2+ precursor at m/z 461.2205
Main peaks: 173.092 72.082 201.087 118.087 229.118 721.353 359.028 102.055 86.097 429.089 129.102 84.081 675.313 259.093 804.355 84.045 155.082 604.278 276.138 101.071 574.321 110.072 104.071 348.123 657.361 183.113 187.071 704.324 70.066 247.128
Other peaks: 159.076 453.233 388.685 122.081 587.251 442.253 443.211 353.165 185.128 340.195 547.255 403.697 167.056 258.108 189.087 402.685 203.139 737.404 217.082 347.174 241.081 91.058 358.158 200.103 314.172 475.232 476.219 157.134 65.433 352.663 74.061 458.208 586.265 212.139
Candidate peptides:
1. AEM[Oxidation]KAQEV: 0.65
2. ESMKQAEV: 0.35
The evidence is split between these peptides.
Precursor neutral mass: 920.426 Da
Marked peaks (best match): 72.082 is imm(V) | 84.045 is imm(E-18) | 84.081 is imm(K-17) | 101.071 is imm(Q) | 102.055 is imm(E) | 118.087 is y(1) | 173.092 is a(2) | 200.103 is internal AQ | 201.087 is b(2) | 229.118 is y(2)-18 | 247.128 is y(2) | 258.108 is internal QE | 276.138 is internal M[Oxidation]K | 347.174 is internal M[Oxidation]KA | 348.123 is b(3) | 358.158 is y(3)-17 | 402.685 is b(7)^2+ | 458.208 is b(4)-18 | 475.232 is internal M[Oxidation]KAQ | 476.219 is b(4) | 547.255 is b(5) | 574.321 is y(5) | 657.361 is y(6)-64 | 675.313 is b(6) | 704.324 is y(6)-17 | 721.353 is y(6) | 804.355 is b(7)

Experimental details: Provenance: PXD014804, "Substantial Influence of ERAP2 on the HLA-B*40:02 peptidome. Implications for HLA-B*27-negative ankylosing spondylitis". Organism of origin: Homo sapiens. Sample details: strain: HMy2.C1R transfected with HLA-B*40:02; material: B lymphoblastoid cells; extract: HLA class I-bound peptides (W6/32 immunoaffinity, acid elution). The workflow contained no protease digestion step. Measured on Q Exactive (HCD).